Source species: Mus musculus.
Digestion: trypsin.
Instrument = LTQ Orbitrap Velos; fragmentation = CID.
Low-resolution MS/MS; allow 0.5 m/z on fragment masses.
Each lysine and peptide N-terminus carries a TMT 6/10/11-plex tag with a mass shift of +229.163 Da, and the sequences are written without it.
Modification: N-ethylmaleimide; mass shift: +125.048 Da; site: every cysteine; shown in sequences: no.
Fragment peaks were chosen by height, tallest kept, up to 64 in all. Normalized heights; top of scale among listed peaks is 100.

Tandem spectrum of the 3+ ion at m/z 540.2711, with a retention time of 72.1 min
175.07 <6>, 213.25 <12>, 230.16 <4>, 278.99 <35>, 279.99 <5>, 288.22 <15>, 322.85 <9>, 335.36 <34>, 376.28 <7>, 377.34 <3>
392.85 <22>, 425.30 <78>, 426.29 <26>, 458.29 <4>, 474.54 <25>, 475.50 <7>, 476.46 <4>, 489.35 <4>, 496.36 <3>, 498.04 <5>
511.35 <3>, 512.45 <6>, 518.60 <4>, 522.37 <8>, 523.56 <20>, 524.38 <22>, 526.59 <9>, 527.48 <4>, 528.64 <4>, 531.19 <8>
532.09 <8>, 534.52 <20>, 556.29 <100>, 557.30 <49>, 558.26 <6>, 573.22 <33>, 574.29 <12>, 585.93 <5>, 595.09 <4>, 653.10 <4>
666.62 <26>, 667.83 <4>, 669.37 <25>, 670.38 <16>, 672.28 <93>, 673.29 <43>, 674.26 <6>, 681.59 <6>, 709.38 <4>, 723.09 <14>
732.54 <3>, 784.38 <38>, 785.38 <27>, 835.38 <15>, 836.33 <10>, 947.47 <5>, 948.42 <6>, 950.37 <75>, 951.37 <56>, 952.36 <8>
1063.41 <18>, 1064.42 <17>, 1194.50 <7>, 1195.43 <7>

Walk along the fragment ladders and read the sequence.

Precursor m/z 540.2711 at 3+ works out to 1617.791 Da neutral mass.

From a start of water plus a proton (19.018), the y ions read from the C-terminal end:
y1 175.07: +156.05 = R
y2 288.22: +113.15 = L/I
y3 425.30: +137.08 = H
y4 556.29: +130.99 = M
y5 669.37: +113.08 = L/I
y6 784.38: +115.01 = D
y7 947.47: +163.09 = Y
Going from the last y ion to the whole peptide (MH+): 671.33 = unidentified residues

b series, read from the N-terminus, starting from a proton (1.007):
b1 458.29: +457.28 = C(+125.05) with the terminal +229.16
b2 573.22: +114.93 = D
b3 672.28: +99.06 = V
b4 835.38: +163.10 = Y
b5 950.37: +114.99 = D
b6 1063.41: +113.04 = L/I
b7 1194.50: +131.09 = M
Subtract the last b ion from the whole peptide (MH+, less water): 406.29 = unidentified residues

The peptide that matches is CDVYDIMHLR, with a calculated mass of 1617.785 Da. Telling L from I takes more than these masses.

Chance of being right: 0.99
Peak identities: [(175.07, "y1"), (288.22, "y2"), (425.30, "y3"), (213.25, "y3²⁺"), (556.29, "y4"), (278.99, "y4²⁺"), (669.37, "y5"), (335.36, "y5²⁺"), (784.38, "y6"), (392.85, "y6²⁺"), (947.47, "y7"), (474.54, "y7²⁺"), (458.29, "b1"), (573.22, "b2"), (672.28, "b3"), (835.38, "b4"), (950.37, "b5"), (1063.41, "b6"), (532.09, "b6²⁺"), (1194.50, "b7"), (666.62, "b8²⁺"), (723.09, "b9²⁺"), (523.56, "y8²⁺ or b6-H2O²⁺"), (534.52, "precursor-H2O³⁺"), (426.29, "y3 M+1"), (557.30, "y4 M+1"), (574.29, "b2 M+1"), (673.29, "b3 M+1"), (836.33, "b4 M+1"), (951.37, "b5 M+1")]